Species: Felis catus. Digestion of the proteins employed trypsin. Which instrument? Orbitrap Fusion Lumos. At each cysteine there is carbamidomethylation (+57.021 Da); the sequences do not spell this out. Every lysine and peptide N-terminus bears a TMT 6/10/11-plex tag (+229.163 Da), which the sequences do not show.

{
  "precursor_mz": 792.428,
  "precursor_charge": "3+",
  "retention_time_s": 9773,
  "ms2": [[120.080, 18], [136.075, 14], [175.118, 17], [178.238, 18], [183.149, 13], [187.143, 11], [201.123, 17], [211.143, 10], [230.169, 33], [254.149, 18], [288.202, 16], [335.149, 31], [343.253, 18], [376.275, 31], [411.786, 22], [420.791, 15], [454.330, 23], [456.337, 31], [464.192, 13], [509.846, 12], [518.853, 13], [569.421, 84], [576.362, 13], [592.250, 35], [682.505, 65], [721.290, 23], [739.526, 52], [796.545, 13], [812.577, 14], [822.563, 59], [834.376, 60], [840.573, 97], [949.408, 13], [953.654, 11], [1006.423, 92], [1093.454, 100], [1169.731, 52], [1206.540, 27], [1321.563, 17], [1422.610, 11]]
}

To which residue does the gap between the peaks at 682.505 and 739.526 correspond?
The spacing comes out at 57.021. That corresponds to glycine (G), residue mass 57.021.

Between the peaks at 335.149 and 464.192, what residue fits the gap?
The distance between the peaks is 129.043, which fits the residue mass of glutamate (E), 129.043.

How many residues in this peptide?
It has 19 residues.

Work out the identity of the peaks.
175.118 [y1 +R]; 335.149 [y2 +C]; 464.192 [y3 +E]; 592.250 [y4 +Q]; 721.290 [y5 +E]; 834.376 [y6 +L]; 949.408 [y7 +D]; 1006.423 [y8 +G]; 1093.454 [y9 +S]; 1206.540 [y10 +L]; 1321.563 [y11 +D]; 1422.610 [y12 +T]; 343.253 [b1 +L]; 456.337 [b2 +L]; 569.421 [b3 +L]; 682.505 [b4 +L]; 739.526 [b5 +G]; 840.573 [b6 +T]; 953.654 [b7 +L]; 1169.731 [b9 +TD]; 822.563 [b6-18]; 812.577 [a6]; 201.123 [internal-LS]; 230.169 [cleaved tag]

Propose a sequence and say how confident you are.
{"LLLLGTLTDLSGDLEQECR": 0.99}

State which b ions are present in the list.
b1, b2, b3, b4, b5, b6, b7 and b9.

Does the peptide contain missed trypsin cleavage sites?
The peptide contains none.

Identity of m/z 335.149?
What appears at m/z 335.149 is y2, namely the last 2 residues (CR), charge 1+.